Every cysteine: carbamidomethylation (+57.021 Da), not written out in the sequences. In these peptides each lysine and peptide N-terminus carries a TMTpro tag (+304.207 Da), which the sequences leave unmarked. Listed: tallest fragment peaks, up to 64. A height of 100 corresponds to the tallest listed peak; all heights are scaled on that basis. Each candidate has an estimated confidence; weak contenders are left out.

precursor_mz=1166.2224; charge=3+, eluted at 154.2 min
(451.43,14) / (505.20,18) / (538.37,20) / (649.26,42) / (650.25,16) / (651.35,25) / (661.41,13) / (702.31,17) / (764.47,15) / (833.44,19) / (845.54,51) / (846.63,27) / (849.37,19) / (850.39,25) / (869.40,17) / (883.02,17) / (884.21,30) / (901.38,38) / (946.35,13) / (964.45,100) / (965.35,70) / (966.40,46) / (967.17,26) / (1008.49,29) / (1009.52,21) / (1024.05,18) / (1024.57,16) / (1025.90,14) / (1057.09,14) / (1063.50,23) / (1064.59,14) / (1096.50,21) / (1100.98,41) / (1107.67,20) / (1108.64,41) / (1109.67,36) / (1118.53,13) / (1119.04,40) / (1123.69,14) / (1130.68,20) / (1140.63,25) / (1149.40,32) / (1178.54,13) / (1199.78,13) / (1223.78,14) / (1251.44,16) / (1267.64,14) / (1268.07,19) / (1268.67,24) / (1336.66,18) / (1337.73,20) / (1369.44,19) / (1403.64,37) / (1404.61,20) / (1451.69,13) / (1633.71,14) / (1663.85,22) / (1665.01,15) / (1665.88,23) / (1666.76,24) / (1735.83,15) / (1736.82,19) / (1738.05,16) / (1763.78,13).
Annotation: {"649.26": "y5", "650.25": "y5 M+1", "661.41": "b3", "845.54": "b5", "846.63": "b5 M+1", "849.37": "y7", "964.45": "y8", "965.35": "y8 M+1", "1008.49": "b6", "1009.52": "b6 M+1", "1024.05": "y18++", "1063.50": "y9", "1064.59": "y9 M+1", "1096.50": "b17++", "1107.67": "b7", "1735.83": "b13", "1736.82": "b13 M+1"}
Call: EQVALYVDLDDVAEDDPELVDSICENAR
Posterior probability: 90%
PTMs: only the fixed ones
Theoretical neutral mass: 3495.6524 Da
Mass error: -2.0 ppm
Cleavages seen: 11 of 27
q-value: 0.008
Source protein: DNA replication licensing factor MCM7 (MCM7, P33993)
Protein positions: 44-71
Protein's organism: Homo sapiens

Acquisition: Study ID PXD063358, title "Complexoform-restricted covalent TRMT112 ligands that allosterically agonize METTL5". The sample analysed here came from Homo sapiens. The sample: strain: Ramos; material: cells; extract: streptavidin enrichment of probe-labelled proteins (protein-directed ABPP); method: TMT multiplex, MS3, Orbitrap; multiplexed conditions: DMSO or competitors FWG-1A, FWG-1B, FWG-2A, FWG-2B (50 µM, 3 h) followed by alkyne probes FWG-3A, FWG-3B, FWG-4A, FWG-4B (10 µM, 1 h); fraction: 03. Digestion protease: trypsin. Fragmentation | CID. Low-resolution MS/MS; allow 0.5 m/z on fragment masses.